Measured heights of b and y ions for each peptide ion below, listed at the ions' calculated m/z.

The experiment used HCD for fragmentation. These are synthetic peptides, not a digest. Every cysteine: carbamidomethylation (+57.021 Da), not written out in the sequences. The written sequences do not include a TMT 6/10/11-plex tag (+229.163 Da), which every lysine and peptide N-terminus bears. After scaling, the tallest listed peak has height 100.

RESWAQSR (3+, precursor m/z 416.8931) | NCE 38
175.1190	55	y1
193.6393	24	b1^2+
258.1606	11	b2^2+
262.1510	23	y2
301.6766	12	b3^2+
386.2713	5	b1
390.2096	35	y3
394.7163	10	b4^2+
430.2348	21	b5^2+
461.2467	100	y4
494.2641	24	b6^2+
537.7802	12	b7^2+
647.3260	21	y5
734.3580	17	y6
788.4252	7	b4
859.4623	8	b5
863.4006	9	y7

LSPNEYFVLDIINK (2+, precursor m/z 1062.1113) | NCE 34
343.2543	70	b1
376.2757	45	y1
430.2863	100	b2
490.3187	54	y2
603.4027	35	y3
641.3820	10	b4
716.4868	71	y4
770.4246	31	b5
831.5137	33	y5
890.9878	4	y13^2+
933.4879	33	b6
944.5978	36	y6
1043.6663	21	y7
1080.5563	29	b7
1179.6248	25	b8
1190.7346	20	y8
1292.7089	14	b9
1353.7980	19	y9
1407.7357	46	b10
1482.8406	4	y10
1520.8198	13	b11
1633.9039	6	b12
1693.9363	15	y12
1780.9683	8	y13

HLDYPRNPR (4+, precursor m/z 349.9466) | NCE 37
136.5895	1	y2^2+
175.1190	50	y1
184.1182	24	b1^2+
213.7944	1	y5^3+
240.6602	2	b2^2+
271.6615	4	y4^2+
272.1717	37	y2
298.1737	19	b3^2+
320.1879	39	y5^2+
367.2291	100	b1
379.7054	2	b4^2+
386.2146	23	y3
401.7196	95	y6^2+
459.2330	23	y7^2+
480.3132	6	b2
515.7751	10	y8^2+
563.3038	3	b7^2+
595.3401	32	b3
639.3685	4	y5
758.4034	5	b4

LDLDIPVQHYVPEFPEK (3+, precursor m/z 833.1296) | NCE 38
301.6892	2	y3^2+
343.2543	5	b1
375.2234	2	y4^2+
376.2757	27	y1
458.2812	13	b2
488.2711	2	y6^2+
505.3183	3	y2
571.3653	4	b3
602.3711	76	y3
630.8611	45	b9^2+
686.3922	81	b4
712.3928	19	b10^2+
749.4395	31	y4
761.9270	6	b11^2+
799.4763	98	b5
878.4821	7	y5
896.5291	10	b6
975.5349	100	y6
995.5975	30	b7
1074.6033	17	y7
1123.6560	54	b8
1237.6666	5	y8
1260.7150	2	b9
1374.7255	2	y9

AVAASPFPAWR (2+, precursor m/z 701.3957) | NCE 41
175.1190	72	y1
301.2073	100	b1
361.1983	9	y2
400.2757	55	b2
432.2354	2	y3
471.3128	53	b3
529.2881	22	y4
542.3500	46	b4
629.3820	60	b5
676.3566	2	y5
726.4348	2	b6
773.4093	12	y6
860.4413	6	y7
873.5032	15	b7
931.4785	6	y8
1002.5156	7	y9
1101.5840	3	y10
1227.6724	4	b10